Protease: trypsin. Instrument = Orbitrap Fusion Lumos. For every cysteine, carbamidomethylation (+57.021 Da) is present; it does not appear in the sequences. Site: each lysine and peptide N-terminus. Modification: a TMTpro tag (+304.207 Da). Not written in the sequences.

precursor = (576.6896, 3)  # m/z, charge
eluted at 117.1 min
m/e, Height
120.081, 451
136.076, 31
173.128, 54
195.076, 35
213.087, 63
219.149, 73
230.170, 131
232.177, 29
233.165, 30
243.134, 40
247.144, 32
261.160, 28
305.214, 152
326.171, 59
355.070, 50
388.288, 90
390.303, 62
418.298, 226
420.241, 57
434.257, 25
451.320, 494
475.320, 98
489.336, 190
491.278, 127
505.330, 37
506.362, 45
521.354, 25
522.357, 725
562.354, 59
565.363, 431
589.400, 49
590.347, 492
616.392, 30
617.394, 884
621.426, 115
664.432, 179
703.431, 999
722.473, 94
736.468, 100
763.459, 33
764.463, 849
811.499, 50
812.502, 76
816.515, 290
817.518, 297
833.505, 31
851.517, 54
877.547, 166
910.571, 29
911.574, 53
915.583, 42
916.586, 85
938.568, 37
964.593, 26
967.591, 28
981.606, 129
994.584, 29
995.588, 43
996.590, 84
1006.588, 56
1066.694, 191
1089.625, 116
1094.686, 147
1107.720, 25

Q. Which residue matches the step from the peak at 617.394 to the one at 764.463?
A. The gap comes to 147.069. The residue that fits is phenylalanine (F), residue mass 147.068.

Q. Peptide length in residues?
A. It has 10 residues.

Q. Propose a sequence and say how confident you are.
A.
1) IAQFLETVAK: 99%

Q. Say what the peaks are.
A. 617.394 is b3 | 764.463 is b4 | 522.357 is y2 | 451.320 is y1 | 120.081 is imm F | 418.298 is b1 | 489.336 is b2 | 877.547 is b5 | 305.214 is tag ion | 1089.625 is b7-18 | 621.426 is y3 | 736.468 is a4 | 722.473 is y4 | 390.303 is a1 | 1006.588 is b6 | 851.517 is y5 | 589.400 is a3 | 243.134 is internal-LE | 505.330 is y2-17 | 833.505 is y5-18 | 233.165 is internal-FL-28 | 261.160 is internal-FL | 964.593 is y6
Further peaks fit a co-eluting peptide: DAVLLVFVNK [z=3] - 491.278 is b2 | 565.363 is y2 | 590.347 is b3 | 664.432 is y3 | 703.431 is b4 | 811.499 is y4 | 816.515 is b5 | 910.571 is y5 | 915.583 is b6